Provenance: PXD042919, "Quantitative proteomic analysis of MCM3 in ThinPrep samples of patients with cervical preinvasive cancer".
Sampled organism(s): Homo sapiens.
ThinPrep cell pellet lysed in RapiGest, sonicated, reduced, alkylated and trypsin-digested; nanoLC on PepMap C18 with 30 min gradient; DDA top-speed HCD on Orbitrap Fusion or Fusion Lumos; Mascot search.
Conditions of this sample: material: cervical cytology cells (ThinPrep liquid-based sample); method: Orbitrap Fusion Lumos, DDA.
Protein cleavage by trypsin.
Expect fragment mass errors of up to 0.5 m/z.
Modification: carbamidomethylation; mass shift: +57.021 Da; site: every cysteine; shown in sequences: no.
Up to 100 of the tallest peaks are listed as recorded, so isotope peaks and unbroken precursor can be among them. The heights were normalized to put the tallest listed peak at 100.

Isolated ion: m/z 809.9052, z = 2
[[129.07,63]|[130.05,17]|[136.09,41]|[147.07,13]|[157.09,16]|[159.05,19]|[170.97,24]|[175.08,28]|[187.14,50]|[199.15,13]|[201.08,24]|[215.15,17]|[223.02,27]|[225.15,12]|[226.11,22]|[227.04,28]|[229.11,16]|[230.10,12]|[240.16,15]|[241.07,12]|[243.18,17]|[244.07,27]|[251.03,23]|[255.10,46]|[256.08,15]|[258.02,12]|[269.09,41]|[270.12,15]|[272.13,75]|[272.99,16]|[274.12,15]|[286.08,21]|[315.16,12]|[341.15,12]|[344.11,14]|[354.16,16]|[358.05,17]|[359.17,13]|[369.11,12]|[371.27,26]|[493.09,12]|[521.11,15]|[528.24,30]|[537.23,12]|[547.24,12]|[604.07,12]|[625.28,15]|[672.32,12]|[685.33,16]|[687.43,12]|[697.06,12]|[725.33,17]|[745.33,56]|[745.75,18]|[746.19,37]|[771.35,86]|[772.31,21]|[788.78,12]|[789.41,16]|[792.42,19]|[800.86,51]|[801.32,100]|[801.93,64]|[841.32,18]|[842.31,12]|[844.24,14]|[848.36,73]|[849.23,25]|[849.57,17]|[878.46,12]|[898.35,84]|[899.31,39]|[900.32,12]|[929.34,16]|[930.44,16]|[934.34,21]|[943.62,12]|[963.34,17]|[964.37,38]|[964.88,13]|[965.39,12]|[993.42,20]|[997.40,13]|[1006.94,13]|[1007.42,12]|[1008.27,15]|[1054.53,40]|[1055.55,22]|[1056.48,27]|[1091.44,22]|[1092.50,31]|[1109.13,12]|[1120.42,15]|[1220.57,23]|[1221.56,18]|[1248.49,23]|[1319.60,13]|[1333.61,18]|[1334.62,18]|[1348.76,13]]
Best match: ERIEQDYWQVPR, near certain
Mods: none
Mass error: +3.6 ppm
Share of listed intensity explained: 38%
Backbone bonds with an ion: 11 of 11
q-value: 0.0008
Species: Homo sapiens
Neutral mass: 1617.796 Da
Peaks accounted for: 175.08 is y1 | 272.13 is y2 | 685.33 is y5 | 848.36 is y6 | 963.34 is y7 | 1091.44 is y8 | 1220.57 is y9 | 1333.61 is y10 | 745.33 is y11²⁺ | 286.08 is b2 | 528.24 is b4 | 771.35 is b6 | 934.34 is b7 | 1120.42 is b8 | 1248.49 is b9 | 157.09 is y1-H2O | 255.10 is y2-NH3 | 354.16 is y3-NH3 | 269.09 is b2-NH3 | 371.27 is y3 or a3 | 801.32 is prec-H2O²⁺ | 136.09 is Imm-Y | 159.05 is Imm-W | 772.31 is b6 isotope | 849.23 is y6 isotope | 1221.56 is y9 isotope | 1334.62 is y10 isotope